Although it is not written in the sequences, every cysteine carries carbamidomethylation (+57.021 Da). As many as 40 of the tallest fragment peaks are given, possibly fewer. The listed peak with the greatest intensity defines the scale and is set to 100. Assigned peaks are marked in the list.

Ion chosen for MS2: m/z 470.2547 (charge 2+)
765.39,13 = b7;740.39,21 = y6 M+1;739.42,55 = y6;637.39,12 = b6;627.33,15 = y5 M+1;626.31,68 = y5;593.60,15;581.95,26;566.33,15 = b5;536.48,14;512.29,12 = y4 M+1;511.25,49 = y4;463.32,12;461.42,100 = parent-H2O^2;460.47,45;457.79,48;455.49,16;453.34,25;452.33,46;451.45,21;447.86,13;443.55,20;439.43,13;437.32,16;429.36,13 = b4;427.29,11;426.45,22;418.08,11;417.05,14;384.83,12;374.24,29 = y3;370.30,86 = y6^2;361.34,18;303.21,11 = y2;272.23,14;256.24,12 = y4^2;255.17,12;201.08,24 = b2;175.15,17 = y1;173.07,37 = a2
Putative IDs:
1) SLLDHAQR	99%
Molecular formula: C39H66N14O13; Calculated mass: 938.4934 Da; Error: +1.6 ppm; Share of listed intensity explained: 57%; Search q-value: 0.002; Species: Mycobacterium tuberculosis; Precursor neutral mass: 938.495 Da; Cleavage: one end was not made by the enzyme; Residues whose order the peaks leave open: S1-L2

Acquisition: Sample species: Mycobacterium tuberculosis variant bovis BCG. Sample details: strain: BCG; material: membrane vesicles; extract: SDS-PAGE in-gel tryptic digest. Digestion protease: trypsin. Instrument: LTQ Orbitrap Velos Pro. Expect fragment mass errors of up to 0.5 m/z.